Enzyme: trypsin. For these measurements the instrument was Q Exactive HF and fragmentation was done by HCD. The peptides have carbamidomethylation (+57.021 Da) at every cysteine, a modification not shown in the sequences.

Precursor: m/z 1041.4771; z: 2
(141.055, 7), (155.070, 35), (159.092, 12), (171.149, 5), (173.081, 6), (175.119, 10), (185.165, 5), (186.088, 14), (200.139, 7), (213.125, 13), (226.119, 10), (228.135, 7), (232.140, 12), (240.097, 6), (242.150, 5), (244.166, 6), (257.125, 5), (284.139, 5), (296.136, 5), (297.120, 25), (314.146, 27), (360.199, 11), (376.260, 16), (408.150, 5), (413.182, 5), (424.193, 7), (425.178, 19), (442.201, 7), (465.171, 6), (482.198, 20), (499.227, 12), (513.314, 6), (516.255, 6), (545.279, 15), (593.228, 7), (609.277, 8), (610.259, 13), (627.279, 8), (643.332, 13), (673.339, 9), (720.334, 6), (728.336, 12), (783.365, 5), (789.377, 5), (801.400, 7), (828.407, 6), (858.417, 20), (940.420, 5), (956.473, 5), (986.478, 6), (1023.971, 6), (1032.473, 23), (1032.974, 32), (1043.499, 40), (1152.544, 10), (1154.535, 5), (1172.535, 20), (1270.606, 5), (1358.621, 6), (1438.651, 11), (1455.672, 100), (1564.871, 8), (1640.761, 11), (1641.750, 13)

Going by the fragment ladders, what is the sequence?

The neutral mass of the precursor (m/z 1041.4771, 2+) is 2080.940 Da.

We read the y series from the C-terminus, starting from water plus a proton (19.018):
y1 175.119: +156.101 = R
y2 232.140: +57.021 = G
y3 360.199: +128.059 = Q
y5 545.279: +185.080 = tentatively A + N, or G + Q, order unknown
y6 673.339: +128.060 = Q
y7 801.400: +128.061 = Q
y8 858.417: +57.017 = G
y9 986.478: +128.061 = Q
y10 1043.499: +57.021 = G
y11 1172.535: +129.036 = E
y12 1358.621: +186.086 = W
y13 1455.672: +97.051 = P
y15 1640.761: +185.089 = tentatively A + N, or G + Q, order unknown
Last y ion to whole peptide (MH+): 441.19 = an unassigned stretch

The b ions, taken from the N-terminus, build up from a proton (1.007):
b2 186.088: +185.081 = tentatively A + N, or G + Q, order unknown
b3 314.146: +128.058 = Q
b4 442.201: +128.055 = Q
b5 499.227: +57.026 = G
b6 627.279: +128.052 = Q

Putting the steps together: [185.081]QQGQPWEGQGQQ[185.080]QGR. This is not a full sequence.

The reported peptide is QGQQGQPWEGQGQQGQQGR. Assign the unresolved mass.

185.081 = QG (calculated 185.080)
185.080 = GQ (calculated 185.080)
The peptide's calculated mass is 2080.942 Da.

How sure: 0.99
Fragment assignments: {"y13": 1455.672, "y10": 1043.499, "p-NH3 2+": 1032.974, "b3": 314.146, "b3-NH3": 297.120, "p-H2O 2+": 1032.473, "y11": 1172.535, "y8": 858.417, "b5-NH3": 482.198, "b4-NH3": 425.178, "y5": 545.279, "b2": 186.088, "b6-NH3": 610.259, "y2": 232.140, "immonium W": 159.092, "y13 2+": 728.336, "b5": 499.227, "y15": 1640.761, "y13-NH3": 1438.651, "y3": 360.199, "QP internal": 226.119, "y1": 175.119, "y6": 673.339, "b6": 627.279, "b6-H2O": 609.277, "y7": 801.400, "b4": 442.201, "b4-H2O": 424.193, "y9": 986.478, "y12": 1358.621, "b3-H2O": 296.136, "QQ internal": 257.125, "PW internal": 284.139, "y17-NH3 2+": 940.420, "y14-H2O 2+": 783.365, "y11-H2O": 1154.535, "PWE internal": 413.182}